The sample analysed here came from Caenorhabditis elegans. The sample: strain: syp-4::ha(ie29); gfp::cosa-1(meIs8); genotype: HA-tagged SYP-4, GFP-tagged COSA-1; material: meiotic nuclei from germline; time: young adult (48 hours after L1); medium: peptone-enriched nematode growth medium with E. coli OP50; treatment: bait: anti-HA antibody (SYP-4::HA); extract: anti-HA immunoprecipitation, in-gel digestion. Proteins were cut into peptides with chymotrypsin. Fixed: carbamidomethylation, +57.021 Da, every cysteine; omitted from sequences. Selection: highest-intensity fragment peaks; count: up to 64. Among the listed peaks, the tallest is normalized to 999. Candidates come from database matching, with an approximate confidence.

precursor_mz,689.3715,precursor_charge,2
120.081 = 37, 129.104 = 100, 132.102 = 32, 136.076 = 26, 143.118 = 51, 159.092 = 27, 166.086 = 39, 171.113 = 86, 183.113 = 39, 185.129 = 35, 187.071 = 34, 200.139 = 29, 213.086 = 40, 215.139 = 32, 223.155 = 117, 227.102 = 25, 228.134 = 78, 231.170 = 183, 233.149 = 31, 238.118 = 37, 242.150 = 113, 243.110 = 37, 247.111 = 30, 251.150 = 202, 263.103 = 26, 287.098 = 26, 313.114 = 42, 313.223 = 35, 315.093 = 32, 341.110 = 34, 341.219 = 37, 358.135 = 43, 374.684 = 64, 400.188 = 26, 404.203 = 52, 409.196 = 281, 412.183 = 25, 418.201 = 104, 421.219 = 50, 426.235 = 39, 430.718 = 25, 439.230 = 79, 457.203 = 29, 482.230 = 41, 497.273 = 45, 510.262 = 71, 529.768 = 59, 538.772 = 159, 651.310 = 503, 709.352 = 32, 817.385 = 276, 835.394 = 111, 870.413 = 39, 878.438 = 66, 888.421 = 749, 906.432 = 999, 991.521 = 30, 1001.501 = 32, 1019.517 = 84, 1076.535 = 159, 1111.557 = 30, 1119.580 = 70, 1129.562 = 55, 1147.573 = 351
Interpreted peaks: {"y(1)": 132.102, "y(2)": 231.170, "b(2)": 251.150, "b(4)": 439.230, "b(6)": 651.310, "b(7)++": 374.684, "b(8)": 835.394, "b(8)++": 418.201, "b(9)": 906.432, "b(10)": 1019.517, "b(10)++": 510.262, "b(11)": 1076.535, "b(11)++": 538.772, "b(12)": 1147.573, "y(4)-H2O": 341.219, "b(4)-H2O": 421.219, "b(8)-H2O": 817.385, "b(8)-H2O++": 409.196, "b(9)-H2O": 888.421, "b(10)-H2O": 1001.501, "b(11)-H2O++": 529.768, "b(12)-H2O": 1129.562, "a(2)": 223.155, "a(9)": 878.438, "a(10)": 991.521, "a(12)": 1119.580, "int(IG-CO)": 143.118, "int(IG)": 171.113, "int(AI)": 185.129, "int(PD)": 213.086, "int(GAV)": 228.134, "int(AIG)": 242.150, "int(PSAIG)": 426.235, "int(PSAIGA)": 497.273}
Interpretation: HISTPDPSAIGAVL (confidence 99%)
PTMs: none
Formula: C61H100N16O20
Calculated mass: 1376.7300 Da
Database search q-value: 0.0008
Protein match: beta-ketoacyl-[acyl-carrier-protein] synthase I (CELE_F10G8.9, Q6A1T5)
Residues whose order the peaks leave open: H1-I2, S3-T4, P5-D6